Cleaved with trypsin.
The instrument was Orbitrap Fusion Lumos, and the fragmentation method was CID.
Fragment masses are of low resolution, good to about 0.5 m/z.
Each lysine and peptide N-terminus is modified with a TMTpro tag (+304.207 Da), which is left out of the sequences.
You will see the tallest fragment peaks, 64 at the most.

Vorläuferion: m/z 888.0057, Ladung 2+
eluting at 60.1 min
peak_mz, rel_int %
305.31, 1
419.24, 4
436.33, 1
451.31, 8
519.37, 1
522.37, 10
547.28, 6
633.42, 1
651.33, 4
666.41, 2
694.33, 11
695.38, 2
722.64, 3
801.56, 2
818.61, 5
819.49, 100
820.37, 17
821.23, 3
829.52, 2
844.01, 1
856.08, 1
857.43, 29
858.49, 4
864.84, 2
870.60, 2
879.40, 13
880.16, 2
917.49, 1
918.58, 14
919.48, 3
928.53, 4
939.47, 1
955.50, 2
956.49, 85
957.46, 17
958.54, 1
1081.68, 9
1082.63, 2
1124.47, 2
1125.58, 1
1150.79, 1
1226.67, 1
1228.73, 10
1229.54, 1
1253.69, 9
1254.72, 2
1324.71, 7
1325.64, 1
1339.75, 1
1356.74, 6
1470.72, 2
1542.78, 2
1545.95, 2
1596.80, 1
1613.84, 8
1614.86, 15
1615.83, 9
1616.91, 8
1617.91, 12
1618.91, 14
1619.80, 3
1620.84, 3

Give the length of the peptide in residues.
10 residues.

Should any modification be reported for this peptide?
No, there is none to report.

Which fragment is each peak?
419.24 = b(1), 451.31 = y(1), 519.37 = a(2), 522.37 = y(2), 547.28 = b(2), 651.33 = y(3), 666.41 = a(3), 694.33 = b(3), 695.38 = b(3) iso1, 722.64 = y(4), 801.56 = y(5)-H2O, 819.49 = y(5), 820.37 = y(5) iso1, 829.52 = a(4), 857.43 = b(4), 858.49 = b(4) iso1, 918.58 = y(6), 919.48 = y(6) iso1, 928.53 = a(5), 956.49 = b(5), 957.46 = b(5) iso1, 1081.68 = y(7), 1082.63 = y(7) iso1, 1228.73 = y(8), 1229.54 = y(8) iso1, 1253.69 = b(8), 1254.72 = b(8) iso1, 1324.71 = b(9), 1325.64 = b(9) iso1, 1356.74 = y(9)

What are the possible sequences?
NQFYVPAEAK
Chance of being right: 0.99
Lower-ranked matches: none in contention

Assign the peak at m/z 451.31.
That's y(1) at m/z 451.31, in other words the last residue (K), charge 1+.

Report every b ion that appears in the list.
b1, b2, b3, b4, b5, b8 and b9.